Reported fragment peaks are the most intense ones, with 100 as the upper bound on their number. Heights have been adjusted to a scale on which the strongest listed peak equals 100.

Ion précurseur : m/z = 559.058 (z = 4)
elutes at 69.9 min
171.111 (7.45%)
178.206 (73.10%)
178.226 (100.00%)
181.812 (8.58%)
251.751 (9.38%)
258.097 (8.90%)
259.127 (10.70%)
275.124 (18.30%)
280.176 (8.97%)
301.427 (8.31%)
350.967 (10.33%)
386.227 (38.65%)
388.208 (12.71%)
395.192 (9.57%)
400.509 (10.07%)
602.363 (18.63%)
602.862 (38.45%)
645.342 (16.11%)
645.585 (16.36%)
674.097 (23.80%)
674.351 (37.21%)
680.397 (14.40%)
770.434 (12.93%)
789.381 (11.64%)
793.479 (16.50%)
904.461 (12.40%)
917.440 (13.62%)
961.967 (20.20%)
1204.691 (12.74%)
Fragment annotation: 680.397 -> y6, 793.479 -> y7 +L, 602.363 -> y10++ +PAK[+114.0429], 275.124 -> b2 +HH, 388.208 -> b3 +I, 259.127 -> b4++ +E, 395.192 -> b8++, 917.440 -> b9 +Q
First choice: HHIETGGGQLPAK[+114.0429]LSSLFVK (90%)
Modified residues: a diglycine remnant of ubiquitin on K13 | Elemental formula: C100H161N29O29 | Theoretical neutral mass: 2232.2015 Da | Share of listed intensity explained: 19% | Bonds covered: 8 of 19 | Organism: Homo sapiens | Precursor neutral mass: 2232.203 Da | Order not shown by the fragments: T5-G8, P11-K13, S15-K20

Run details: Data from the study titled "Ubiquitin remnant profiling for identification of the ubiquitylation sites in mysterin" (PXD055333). Derived from Homo sapiens. The sample: strain: HEK293T; material: cells; genotype: mysterin RING finger and RZ finger mutant (H4014N/H4509A) overexpression; extract: K-ε-GG ubiquitin remnant peptide enrichment. Digested with trypsin. Tandem mass spectra were obtained on Orbitrap Fusion Lumos by means of HCD fragmentation.